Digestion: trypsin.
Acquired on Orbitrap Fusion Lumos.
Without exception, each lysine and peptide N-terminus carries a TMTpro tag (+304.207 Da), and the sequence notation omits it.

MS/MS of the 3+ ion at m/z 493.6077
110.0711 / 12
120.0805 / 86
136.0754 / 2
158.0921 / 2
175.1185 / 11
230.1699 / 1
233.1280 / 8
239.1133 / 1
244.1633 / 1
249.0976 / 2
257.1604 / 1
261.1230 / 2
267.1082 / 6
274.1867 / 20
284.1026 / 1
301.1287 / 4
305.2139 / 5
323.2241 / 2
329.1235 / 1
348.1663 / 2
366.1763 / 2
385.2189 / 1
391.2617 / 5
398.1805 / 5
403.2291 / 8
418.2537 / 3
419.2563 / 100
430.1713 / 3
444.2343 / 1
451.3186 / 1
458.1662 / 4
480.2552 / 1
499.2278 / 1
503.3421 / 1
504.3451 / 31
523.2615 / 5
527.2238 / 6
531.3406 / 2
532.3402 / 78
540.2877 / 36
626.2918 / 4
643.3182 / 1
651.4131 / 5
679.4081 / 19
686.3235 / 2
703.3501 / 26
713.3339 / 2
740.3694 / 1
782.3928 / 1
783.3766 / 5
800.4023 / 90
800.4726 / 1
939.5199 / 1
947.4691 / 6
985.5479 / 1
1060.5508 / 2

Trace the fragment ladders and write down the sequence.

Precursor (3+) at m/z 493.6077: neutral mass 1477.801 Da.

Stepping through the y ions from the C-terminus, beginning from water plus a proton (19.018):
y1 175.1185: +156.1007 = R
y2 274.1867: +99.0682 = V
y3 403.2291: +129.0424 = E
y4 540.2877: +137.0586 = H
y5 703.3501: +163.0624 = Y
y6 800.4023: +97.0522 = P
y7 947.4691: +147.0668 = F
y8 1060.5508: +113.0817 = L/I
Difference between MH+ and the last y ion: 418.26 = N with the terminal +304.21

b series | from N-terminus | start H+ (1.007):
b1 419.2563: +418.2490 = N with the terminal +304.21
b2 532.3402: +113.0839 = L/I
b3 679.4081: +147.0679 = F
b5 939.5199: +260.1118 = maybe L/I + M(+15.99), or P + Y; order not shown

Peptide: NIFPYHEVR | calculated mass: 1477.800 Da. The steps do not tell L from I, so the letters chosen there are not shown by the ladders.

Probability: 0.99
Matched peaks: 110.07 immonium H; 120.08 immonium F; 136.08 immonium Y; 158.09 y1-NH3; 175.12 y1; 233.13 internal-PY-CO; 239.11 internal-HE-CO; 249.10 internal-HE-H2O; 257.16 y2-NH3; 261.12 internal-PY; 267.11 internal-HE; 274.19 y2; 301.13 internal-YH; 305.21 intact tag; 348.17 internal-HEV-H2O; 366.18 internal-HEV; 385.22 y3-H2O; 391.26 a1; 398.18 internal-PYH; 403.23 y3; 419.26 b1; 430.17 internal-YHE; 504.35 a2; 523.26 y4-NH3; 527.22 internal-PYHE; 532.34 b2; 540.29 y4; 626.29 internal-PYHEV; 651.41 a3; 679.41 b3; 686.32 y5-NH3; 703.35 y5; 782.39 y6-H2O; 783.38 y6-NH3; 800.40 y6; 939.52 b5; 947.47 y7; 1060.55 y8